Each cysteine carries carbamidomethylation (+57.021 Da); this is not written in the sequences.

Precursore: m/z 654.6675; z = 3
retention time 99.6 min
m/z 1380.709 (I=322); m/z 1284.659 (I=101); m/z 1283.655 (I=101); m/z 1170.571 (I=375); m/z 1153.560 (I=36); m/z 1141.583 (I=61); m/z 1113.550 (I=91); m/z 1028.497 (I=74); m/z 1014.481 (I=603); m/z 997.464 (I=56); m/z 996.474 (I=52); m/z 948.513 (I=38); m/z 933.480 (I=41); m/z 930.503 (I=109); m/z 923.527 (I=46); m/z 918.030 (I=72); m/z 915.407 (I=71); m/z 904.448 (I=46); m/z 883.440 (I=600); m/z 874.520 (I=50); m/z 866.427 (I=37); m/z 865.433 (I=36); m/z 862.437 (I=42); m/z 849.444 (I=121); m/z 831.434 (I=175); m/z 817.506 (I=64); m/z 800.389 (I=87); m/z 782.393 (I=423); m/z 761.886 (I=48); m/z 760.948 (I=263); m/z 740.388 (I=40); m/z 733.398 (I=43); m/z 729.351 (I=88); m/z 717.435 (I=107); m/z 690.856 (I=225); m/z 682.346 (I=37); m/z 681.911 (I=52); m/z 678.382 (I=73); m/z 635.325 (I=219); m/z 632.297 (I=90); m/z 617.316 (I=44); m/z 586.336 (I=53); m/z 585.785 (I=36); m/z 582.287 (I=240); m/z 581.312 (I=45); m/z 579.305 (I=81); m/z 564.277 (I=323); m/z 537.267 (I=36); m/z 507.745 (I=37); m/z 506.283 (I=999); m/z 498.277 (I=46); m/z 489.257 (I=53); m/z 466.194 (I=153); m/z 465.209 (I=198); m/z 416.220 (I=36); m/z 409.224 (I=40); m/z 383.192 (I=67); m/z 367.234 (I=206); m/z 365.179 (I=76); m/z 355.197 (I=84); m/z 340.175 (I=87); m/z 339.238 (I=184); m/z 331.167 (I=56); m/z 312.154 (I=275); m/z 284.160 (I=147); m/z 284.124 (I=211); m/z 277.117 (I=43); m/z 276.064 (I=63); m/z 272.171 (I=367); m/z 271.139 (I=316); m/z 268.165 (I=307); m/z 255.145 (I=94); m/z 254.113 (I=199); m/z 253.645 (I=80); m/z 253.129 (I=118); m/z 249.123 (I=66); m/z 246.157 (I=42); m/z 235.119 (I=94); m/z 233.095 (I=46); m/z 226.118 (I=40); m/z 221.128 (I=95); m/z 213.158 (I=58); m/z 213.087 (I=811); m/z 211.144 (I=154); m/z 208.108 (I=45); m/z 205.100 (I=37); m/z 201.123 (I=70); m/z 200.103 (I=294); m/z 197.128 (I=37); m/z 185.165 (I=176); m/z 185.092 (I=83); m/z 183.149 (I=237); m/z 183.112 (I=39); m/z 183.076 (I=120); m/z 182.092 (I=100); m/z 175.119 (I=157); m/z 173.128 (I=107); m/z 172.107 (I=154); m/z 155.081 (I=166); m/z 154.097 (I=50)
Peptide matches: {"QAAPDVPLGVMTFEPHPR": 0.99}
Modifications: none
Monoisotopic mass: 1960.9829 Da
Share of listed intensity explained: 76%
Backbone bonds with an ion: 14 of 17
Protein: Riboflavin biosynthesis protein (ribF, Q5LNP9)
Position in protein: 40-57
Taxon: Ruegeria pomeroyi
Order not fixed by the main ion series: Q1-A2, P4-D5, P15-H16
Assignments: 172.107 -> a2; 175.119 -> y1; 182.092 -> b2-H2O; 183.076 -> b2-NH3; 183.149 -> int(PL-CO); 185.092 -> int(PD-CO); 197.128 -> int(VP); 200.103 -> b2; 205.100 -> int(MT-CO); 211.144 -> int(PL); 213.087 -> int(PD); 221.128 -> int(TF-CO); 233.095 -> int(MT); 235.119 -> int(PH); 249.123 -> int(TF); 253.129 -> b3-H2O; 253.645 -> y4++; 254.113 -> b3-NH3; 255.145 -> y2-NH3; 268.165 -> int(PLG); 271.139 -> b3; 272.171 -> y2; 277.117 -> int(FE); 284.124 -> int(APD); 312.154 -> int(PDV); 367.234 -> int(VPLG); 383.192 -> int(APDV); 465.209 -> b5-H2O; 466.194 -> b5-NH3; 489.257 -> y4-NH3; 498.277 -> int(PLGVM); 506.283 -> y4; 507.745 -> y8++; 564.277 -> b6-H2O; 582.287 -> b6; 585.785 -> y10++; 617.316 -> y5-H2O; 635.325 -> y5; 682.346 -> y12-NH3++; 690.856 -> y12++; 740.388 -> y13++; 782.393 -> y6; 831.434 -> b9-H2O; 849.444 -> b9; 865.433 -> y7-H2O; 883.440 -> y7; 930.503 -> b10-H2O; 948.513 -> b10; 996.474 -> y8-H2O; 1014.481 -> y8; 1113.550 -> y9; 1170.571 -> y10; 1283.655 -> y11; 1284.659 -> y11 13C; 1380.709 -> y12

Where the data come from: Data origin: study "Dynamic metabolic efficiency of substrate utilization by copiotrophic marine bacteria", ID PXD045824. The study covers Alteromonas macleodii and Ruegeria pomeroyi DSS-3. Experimental condition: strain: DSS-3; material: cells; medium: acetate. Digestion enzyme: trypsin. Acquired on Orbitrap Fusion.